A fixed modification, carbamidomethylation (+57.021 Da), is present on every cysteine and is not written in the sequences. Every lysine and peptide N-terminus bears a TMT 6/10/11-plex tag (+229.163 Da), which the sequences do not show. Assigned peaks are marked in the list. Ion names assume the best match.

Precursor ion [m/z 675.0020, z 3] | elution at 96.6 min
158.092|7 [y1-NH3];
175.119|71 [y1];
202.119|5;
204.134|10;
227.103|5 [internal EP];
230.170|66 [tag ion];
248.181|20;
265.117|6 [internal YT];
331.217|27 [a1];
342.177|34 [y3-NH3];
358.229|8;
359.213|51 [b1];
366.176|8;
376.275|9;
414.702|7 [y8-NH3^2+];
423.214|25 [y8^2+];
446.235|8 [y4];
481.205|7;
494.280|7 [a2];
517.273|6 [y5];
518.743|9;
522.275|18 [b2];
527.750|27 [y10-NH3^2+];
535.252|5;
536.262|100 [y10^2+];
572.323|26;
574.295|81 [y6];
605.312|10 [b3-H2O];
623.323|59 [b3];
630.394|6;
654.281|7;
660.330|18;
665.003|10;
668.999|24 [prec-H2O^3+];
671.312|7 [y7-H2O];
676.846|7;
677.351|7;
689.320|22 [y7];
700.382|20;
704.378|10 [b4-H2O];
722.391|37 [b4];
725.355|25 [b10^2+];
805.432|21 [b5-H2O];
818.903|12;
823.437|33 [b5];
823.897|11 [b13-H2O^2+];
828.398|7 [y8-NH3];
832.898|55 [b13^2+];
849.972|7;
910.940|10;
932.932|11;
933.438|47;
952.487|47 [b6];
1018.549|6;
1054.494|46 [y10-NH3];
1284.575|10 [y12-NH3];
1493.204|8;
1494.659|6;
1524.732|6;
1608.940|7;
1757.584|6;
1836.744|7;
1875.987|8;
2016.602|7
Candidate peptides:
1. EYTVTEPERDGASPSR	99%
Precursor neutral mass: 2021.984 Da
Stretches of unproven order: P7-E8, P14-S15

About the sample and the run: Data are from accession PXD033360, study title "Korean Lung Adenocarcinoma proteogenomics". This sample is of Homo sapiens origin. Proteins were proteolysed with trypsin. Instrument = Q Exactive; fragmentation = HCD.